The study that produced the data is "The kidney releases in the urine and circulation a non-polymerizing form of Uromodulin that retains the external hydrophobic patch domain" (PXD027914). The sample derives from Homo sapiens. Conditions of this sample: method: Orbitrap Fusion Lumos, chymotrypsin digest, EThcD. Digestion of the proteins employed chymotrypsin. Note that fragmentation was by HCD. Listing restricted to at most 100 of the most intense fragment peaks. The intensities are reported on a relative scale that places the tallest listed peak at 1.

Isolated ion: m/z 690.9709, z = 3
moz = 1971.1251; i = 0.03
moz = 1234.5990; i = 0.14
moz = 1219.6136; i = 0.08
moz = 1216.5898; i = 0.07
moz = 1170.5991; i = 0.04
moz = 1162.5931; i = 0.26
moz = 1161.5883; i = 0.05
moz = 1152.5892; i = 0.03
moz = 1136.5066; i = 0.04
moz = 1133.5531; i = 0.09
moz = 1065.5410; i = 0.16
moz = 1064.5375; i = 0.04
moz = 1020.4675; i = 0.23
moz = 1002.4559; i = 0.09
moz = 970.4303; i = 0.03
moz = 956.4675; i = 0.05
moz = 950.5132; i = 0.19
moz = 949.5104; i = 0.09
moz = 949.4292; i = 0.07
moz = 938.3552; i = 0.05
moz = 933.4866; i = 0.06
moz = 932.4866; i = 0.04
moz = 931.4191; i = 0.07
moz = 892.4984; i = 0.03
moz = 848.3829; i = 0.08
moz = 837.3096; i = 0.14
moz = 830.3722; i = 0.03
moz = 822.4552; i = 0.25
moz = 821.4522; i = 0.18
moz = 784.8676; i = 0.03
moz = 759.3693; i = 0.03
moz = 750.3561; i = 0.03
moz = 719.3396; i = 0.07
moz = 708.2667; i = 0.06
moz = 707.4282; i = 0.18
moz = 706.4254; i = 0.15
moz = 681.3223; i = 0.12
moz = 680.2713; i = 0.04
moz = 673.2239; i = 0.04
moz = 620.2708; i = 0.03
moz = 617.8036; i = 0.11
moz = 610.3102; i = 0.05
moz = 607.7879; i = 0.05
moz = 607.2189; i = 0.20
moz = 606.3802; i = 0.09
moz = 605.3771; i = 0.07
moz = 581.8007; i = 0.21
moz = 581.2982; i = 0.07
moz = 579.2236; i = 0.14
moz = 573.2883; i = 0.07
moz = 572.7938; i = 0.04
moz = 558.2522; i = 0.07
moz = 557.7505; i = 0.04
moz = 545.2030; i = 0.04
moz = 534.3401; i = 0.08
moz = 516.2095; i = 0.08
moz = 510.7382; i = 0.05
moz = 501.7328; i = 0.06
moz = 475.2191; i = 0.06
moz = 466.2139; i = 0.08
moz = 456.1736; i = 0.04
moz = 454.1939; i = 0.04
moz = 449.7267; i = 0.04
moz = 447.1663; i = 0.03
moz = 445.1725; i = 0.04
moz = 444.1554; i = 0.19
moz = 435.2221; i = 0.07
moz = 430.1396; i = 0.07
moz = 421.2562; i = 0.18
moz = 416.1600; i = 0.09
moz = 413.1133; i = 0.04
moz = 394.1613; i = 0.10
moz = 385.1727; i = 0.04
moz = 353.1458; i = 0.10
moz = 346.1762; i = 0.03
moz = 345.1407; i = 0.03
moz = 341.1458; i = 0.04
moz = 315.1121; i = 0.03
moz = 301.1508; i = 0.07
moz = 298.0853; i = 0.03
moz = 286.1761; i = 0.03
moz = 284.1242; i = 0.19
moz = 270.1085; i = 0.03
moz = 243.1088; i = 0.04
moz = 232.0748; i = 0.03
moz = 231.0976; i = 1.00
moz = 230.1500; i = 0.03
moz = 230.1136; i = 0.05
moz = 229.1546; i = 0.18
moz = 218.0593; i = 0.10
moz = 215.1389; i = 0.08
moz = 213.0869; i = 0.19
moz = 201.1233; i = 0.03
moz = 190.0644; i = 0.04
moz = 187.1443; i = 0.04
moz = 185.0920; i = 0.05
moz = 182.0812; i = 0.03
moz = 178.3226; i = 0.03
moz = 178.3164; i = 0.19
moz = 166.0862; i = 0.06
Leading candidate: GGETKM[Oxidation]VETALTPDAC[Carbamidomethyl]YPD, 99%
Modifications: oxidation on M6 and carbamidomethylation on C16 | Elemental formula: C86H135N21O34S2 | Calculated mass: 2069.8922 Da | Precursor error: -0.6 ppm | Intensity explained: 41% | From protein: Immunoglobulin J chain (JCHAIN, P01591) | Location: 141-159 | Observed mass: 2069.891 Da
Fragment matches: 231.0976 y2, 1020.4675 b10, 607.2189 y5-H2O, 213.0869 y2-H2O, 444.1554 int. PDAC[Carbamidomethyl], 284.1242 int. PDA, 837.3096 y7, 1234.5990 b12, 617.8036 b12++, 394.1613 y3, 1002.4559 b10-H2O, 1133.5531 b11, 466.2139 b9-H2O++, 848.3829 b8, 931.4191 b9-H2O, 949.4292 b9, 719.3396 b7, 1216.5898 b12-H2O, 501.7328 b10-H2O++, 475.2191 b9++, 938.3552 y8, 510.7382 b10++, 956.4675 b10-CH4SO, 385.1727 int. TPDA, 1170.5991 b12-CH4SO, 286.1761 int. TAL, 759.3693 b15++, 345.1407 b4, 620.2708 b6, 750.3561 b15-H2O++, 830.3722 b8-H2O